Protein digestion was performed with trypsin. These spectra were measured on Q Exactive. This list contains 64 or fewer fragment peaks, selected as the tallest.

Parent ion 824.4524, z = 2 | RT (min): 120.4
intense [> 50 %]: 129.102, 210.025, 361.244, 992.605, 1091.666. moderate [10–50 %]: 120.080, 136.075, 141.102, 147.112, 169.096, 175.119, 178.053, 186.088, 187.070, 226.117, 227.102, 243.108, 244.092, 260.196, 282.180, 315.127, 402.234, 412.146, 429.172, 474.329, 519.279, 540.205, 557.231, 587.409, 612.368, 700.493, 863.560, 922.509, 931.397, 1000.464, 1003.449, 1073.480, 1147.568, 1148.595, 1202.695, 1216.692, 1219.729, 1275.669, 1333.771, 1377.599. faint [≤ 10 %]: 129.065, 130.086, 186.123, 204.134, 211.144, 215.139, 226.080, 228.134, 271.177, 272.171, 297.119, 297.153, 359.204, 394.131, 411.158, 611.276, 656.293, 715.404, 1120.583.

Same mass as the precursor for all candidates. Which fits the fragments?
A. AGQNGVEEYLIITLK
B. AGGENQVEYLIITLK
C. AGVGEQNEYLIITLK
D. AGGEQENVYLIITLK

B. Number of matched b and y ions: 10 for A, 17 for B, 11 for C and 11 for D.

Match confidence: near certain, 99%
Peak labels: 129.065 b2, 129.102 y1-H2O, 130.086 y1-NH3, 136.075 imm(Y), 147.112 y1, 186.088 b3, 187.070 internal GE, 215.139 internal IT, 226.080 internal EN-H2O, 228.134 internal QV, 243.108 internal NQ, 244.092 internal EN, 260.196 y2, 297.119 b4-H2O, 315.127 b4, 361.244 y3, 411.158 b5-H2O, 412.146 b5-NH3, 429.172 b5, 474.329 y4, 519.279 internal EYLI, 540.205 b6-NH3, 557.231 b6, 587.409 y5, 656.293 b7, 700.493 y6, 863.560 y7, 992.605 y8, 1091.666 y9, 1202.695 y10-NH3, 1219.729 y10, 1333.771 y11